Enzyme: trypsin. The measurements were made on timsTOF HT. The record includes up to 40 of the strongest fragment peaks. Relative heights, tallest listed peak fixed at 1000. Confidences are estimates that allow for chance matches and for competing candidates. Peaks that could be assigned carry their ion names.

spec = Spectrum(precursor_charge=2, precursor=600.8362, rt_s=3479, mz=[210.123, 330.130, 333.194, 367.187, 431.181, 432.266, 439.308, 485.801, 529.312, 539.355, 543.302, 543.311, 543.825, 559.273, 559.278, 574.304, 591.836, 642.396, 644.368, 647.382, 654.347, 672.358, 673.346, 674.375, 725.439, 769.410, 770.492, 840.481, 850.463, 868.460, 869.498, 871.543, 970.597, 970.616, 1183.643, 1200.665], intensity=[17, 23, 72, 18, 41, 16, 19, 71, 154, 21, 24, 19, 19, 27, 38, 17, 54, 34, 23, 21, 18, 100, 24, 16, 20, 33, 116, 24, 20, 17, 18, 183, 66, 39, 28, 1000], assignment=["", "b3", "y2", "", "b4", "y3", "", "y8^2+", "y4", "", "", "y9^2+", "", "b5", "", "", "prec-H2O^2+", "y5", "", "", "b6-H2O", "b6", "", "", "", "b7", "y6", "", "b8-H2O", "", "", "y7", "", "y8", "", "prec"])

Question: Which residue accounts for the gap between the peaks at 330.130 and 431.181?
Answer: The step is 101.051; threonine (T) has residue mass 101.048 and matches it.

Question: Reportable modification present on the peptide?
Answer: No, none.

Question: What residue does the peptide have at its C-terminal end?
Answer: Lysine (K)

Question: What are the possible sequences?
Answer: DDVTKLPVWK (99%)